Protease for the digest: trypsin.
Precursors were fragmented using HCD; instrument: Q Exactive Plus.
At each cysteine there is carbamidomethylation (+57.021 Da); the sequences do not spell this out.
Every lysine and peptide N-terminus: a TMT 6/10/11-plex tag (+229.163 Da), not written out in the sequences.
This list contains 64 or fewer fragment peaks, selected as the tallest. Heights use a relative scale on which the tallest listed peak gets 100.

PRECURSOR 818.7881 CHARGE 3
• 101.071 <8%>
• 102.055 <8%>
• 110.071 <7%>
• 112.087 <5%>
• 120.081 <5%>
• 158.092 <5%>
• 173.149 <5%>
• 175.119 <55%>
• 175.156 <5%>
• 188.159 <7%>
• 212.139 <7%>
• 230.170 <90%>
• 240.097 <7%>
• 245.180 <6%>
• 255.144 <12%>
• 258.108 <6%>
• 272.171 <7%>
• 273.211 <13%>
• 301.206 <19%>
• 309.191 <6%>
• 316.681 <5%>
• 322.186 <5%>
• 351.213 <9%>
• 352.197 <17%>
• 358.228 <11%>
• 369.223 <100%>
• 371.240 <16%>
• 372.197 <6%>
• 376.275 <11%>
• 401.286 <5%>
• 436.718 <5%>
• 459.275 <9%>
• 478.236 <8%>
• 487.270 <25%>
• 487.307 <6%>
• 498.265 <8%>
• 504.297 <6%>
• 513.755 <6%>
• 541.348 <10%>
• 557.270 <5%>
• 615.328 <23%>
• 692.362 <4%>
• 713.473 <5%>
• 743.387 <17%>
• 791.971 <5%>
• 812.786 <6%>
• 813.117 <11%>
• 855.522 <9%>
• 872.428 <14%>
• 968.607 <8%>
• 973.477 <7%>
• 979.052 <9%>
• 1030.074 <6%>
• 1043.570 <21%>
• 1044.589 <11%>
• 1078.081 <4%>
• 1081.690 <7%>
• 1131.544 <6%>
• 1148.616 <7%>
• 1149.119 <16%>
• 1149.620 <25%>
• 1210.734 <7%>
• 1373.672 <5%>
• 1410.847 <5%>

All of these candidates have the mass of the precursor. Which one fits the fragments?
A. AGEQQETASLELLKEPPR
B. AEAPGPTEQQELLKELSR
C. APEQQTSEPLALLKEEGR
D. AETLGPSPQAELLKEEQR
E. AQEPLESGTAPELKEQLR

Choice A, AGEQQETASLELLKEPPR.

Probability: 0.99
Explained peaks:
101.07,imm(Q)
102.06,imm(E)
112.09,imm(R-NH3)
158.09,y1-NH3
175.12,y1
230.17,cleaved tag
240.10,internal EQ-H2O
255.14,y2-NH3
258.11,internal EQ
272.17,y2
273.21,a1
301.21,b1
351.21,y3-H2O
352.20,y3-NH3
358.23,b2
369.22,y3
459.28,a3
487.27,b3
487.31,internal KE
498.27,y4
541.35,y7++
615.33,b4
713.47,internal ELLK
743.39,b5
791.97,y12++
812.79,precursor-H2O+++
813.12,precursor-NH3+++
855.52,y5
872.43,b6
968.61,y6
973.48,b7
979.05,b14++
1043.57,b15++
1081.69,y7
1131.54,b9
1210.73,y8
1373.67,b11
1410.85,y10